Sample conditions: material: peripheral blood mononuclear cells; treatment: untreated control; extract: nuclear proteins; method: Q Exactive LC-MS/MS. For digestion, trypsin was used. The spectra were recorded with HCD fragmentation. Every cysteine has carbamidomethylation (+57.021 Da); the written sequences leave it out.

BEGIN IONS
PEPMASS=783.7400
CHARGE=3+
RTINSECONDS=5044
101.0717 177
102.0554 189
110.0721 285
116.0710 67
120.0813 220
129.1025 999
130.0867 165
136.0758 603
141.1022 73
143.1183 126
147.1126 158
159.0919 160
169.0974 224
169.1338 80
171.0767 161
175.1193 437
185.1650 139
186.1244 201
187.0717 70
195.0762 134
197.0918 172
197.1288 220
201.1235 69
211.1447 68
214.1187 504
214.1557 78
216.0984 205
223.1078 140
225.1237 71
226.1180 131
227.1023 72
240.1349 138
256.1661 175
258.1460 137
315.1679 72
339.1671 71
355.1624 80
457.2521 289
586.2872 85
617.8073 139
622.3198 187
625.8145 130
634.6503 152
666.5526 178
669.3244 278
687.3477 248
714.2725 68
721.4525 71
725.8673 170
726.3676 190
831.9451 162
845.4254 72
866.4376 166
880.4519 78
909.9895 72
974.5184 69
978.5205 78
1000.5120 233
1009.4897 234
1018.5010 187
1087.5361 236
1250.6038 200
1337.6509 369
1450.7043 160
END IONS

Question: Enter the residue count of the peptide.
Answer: The peptide has 22 residues.

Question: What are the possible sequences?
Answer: VNTSEGVVLLSYSGQKTEGPQR [0.99]

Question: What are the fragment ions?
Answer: 101.0717 is Q immonium, 102.0554 is E immonium, 136.0758 is Y immonium, 175.1193 is y1, 186.1244 is a2, 187.0717 is internal EG, 197.0918 is b2-NH3, 201.1235 is internal LS, 214.1187 is b2, 216.0984 is internal NT, 226.1180 is internal PQ, 256.1661 is internal GVV, 315.1679 is b3, 457.2521 is y4, 586.2872 is y5, 625.8145 is y11++, 669.3244 is y12++, 687.3477 is y6, 725.8673 is y13++, 726.3676 is y13++ isotope, 831.9451 is b16++, 909.9895 is y17++, 974.5184 is y18++, 1000.5120 is y9, 1087.5361 is y10, 1250.6038 is y11, 1337.6509 is y12, 1450.7043 is y13

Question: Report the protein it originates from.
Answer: Msx2-interacting protein (SPEN, Q96T58), residues 2808 to 2829.

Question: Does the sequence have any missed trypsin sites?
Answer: Missed cleavage count: 1; located after K16.

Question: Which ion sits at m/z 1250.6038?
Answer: m/z 1250.6038 corresponds to y11, i.e. the last 11 residues (YSGQKTEGPQR), charge 1+.